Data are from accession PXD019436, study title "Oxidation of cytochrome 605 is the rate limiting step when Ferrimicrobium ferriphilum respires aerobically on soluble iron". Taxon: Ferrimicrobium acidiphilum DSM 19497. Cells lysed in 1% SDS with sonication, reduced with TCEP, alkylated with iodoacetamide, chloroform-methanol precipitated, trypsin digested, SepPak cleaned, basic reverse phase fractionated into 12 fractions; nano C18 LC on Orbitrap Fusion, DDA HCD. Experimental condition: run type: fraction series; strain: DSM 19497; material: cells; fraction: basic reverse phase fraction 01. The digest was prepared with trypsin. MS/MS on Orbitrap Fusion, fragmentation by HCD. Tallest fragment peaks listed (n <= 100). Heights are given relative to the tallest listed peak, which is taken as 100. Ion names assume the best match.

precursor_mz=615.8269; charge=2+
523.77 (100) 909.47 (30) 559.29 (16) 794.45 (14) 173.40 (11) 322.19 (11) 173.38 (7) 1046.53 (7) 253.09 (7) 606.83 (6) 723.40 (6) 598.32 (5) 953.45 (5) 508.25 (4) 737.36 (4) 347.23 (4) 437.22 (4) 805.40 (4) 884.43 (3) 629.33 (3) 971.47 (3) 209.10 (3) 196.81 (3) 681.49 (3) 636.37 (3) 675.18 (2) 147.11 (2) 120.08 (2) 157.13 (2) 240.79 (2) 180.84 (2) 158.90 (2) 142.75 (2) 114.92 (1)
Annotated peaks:
147.11	y1
347.23	y3
636.37	y6
723.40	y7
794.45	y8
909.47	y9
1046.53	y10
523.77	y10²⁺
559.29	y11²⁺
322.19	b3
437.22	b4
508.25	b5
737.36	b8
884.43	b9
971.47	b10
953.45	b10-H2O
157.13	a2
606.83	p-H2O²⁺
209.10	AH internal
253.09	HD internal
120.08	F immonium
Assignment: LAHDASAAFSLK (near certain)
Theoretical neutral mass: 1229.6404 Da | Organism: Ferrimicrobium acidiphilum | Observed mass: 1229.639 Da | Residues the ladder does not order: none